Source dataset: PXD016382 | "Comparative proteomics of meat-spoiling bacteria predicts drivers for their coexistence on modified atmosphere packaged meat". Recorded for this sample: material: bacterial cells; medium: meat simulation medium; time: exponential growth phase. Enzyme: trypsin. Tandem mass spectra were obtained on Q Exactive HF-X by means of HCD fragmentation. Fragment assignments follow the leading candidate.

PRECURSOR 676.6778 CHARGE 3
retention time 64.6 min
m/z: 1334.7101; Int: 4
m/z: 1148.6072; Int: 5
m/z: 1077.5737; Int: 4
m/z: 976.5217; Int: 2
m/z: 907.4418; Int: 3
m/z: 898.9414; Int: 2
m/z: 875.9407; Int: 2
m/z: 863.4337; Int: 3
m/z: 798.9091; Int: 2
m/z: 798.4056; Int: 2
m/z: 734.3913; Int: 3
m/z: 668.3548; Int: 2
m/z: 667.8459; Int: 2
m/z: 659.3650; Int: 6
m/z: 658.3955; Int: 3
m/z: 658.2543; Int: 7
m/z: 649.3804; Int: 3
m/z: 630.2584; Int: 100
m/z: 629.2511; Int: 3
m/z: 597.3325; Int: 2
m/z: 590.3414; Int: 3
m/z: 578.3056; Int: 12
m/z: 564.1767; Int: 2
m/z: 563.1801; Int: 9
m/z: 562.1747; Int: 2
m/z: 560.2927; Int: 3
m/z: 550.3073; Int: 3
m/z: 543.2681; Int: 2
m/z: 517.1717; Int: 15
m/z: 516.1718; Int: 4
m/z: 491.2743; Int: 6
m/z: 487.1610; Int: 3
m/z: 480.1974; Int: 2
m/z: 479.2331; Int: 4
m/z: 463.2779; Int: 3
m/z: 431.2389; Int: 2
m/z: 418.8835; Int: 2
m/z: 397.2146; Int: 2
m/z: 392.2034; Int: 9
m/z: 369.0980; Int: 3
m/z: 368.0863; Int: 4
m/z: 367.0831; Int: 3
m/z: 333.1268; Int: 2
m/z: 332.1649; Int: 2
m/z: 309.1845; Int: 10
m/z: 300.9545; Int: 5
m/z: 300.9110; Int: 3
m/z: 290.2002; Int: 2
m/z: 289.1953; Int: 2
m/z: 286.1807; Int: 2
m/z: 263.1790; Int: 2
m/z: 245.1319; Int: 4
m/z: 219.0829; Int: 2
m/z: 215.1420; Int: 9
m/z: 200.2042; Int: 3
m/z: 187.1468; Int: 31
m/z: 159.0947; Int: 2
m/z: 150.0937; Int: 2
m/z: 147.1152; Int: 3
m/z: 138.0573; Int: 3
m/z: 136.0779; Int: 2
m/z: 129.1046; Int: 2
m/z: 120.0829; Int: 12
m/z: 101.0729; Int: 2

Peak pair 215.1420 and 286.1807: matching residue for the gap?
Gap 71.0387: alanine (A), residue mass 71.0371.

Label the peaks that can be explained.
120.0829 imm. F | 129.1046 y1-H2O | 136.0779 imm. Y | 147.1152 y1 | 159.0947 imm. W | 187.1468 a2 | 215.1420 b2 | 286.1807 b3 | 332.1649 int. LAM(ox) | 333.1268 int. AM(ox)N | 397.2146 y3 | 480.1974 int. AM(ox)NF | 597.3325 y5 | 667.8459 y11 2+ | 734.3913 y6 | 798.4056 y13 2+ | 798.9091 y13 2+ iso1 | 863.4337 y7 | 898.9414 y15-NH3 2+ | 907.4418 y15 2+ | 976.5217 y8 | 1077.5737 y9 | 1148.6072 y10

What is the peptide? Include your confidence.
TLAM(ox)NFWATIEHSLSYK [very strong]

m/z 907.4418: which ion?
What appears at m/z 907.4418 is y15 2+, namely the last 15 residues (AMNFWATIEHSLSYK), charge 2+.